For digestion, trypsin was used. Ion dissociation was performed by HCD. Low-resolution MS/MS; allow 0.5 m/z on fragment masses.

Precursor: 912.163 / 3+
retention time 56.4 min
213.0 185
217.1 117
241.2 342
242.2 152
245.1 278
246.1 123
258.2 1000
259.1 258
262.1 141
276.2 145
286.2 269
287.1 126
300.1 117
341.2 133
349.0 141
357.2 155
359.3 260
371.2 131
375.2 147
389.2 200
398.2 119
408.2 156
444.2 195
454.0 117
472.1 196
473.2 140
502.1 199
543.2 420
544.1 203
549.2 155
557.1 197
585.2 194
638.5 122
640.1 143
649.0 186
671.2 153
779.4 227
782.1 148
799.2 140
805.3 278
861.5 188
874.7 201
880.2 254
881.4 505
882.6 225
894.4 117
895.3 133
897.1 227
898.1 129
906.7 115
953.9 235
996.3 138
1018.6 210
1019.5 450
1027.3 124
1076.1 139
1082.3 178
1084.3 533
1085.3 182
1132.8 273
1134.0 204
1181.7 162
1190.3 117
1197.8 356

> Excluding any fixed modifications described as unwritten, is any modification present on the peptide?
None to report.

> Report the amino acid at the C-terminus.
Arginine, written R.

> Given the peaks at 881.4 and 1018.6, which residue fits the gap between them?
The distance between the peaks is 137.2, which fits the residue mass of histidine (H), 137.1.

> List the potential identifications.
WVANTEQIAISEFLNHPLKPLSAR, probability 0.99

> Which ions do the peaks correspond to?
m/z 258.2: a2+
m/z 286.2: b2+
m/z 357.2: b3+
m/z 543.2: y5+
m/z 544.1: y5+ isotope
m/z 805.3: y14++
m/z 861.5: y15++
m/z 881.4: y8+
m/z 882.6: y8+ isotope
m/z 897.1: y16++
m/z 953.9: y17++
m/z 1018.6: y9+
m/z 1082.3: y19++
m/z 1132.8: y20++ or y10+

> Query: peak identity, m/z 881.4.
The signal at m/z 881.4 corresponds to y8+, namely the last 8 residues (PLKPLSAR), charge 1+.

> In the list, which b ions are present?
b2 and b3.

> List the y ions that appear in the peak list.
y5, y8, y9, y14, y15, y16, y17 and y19.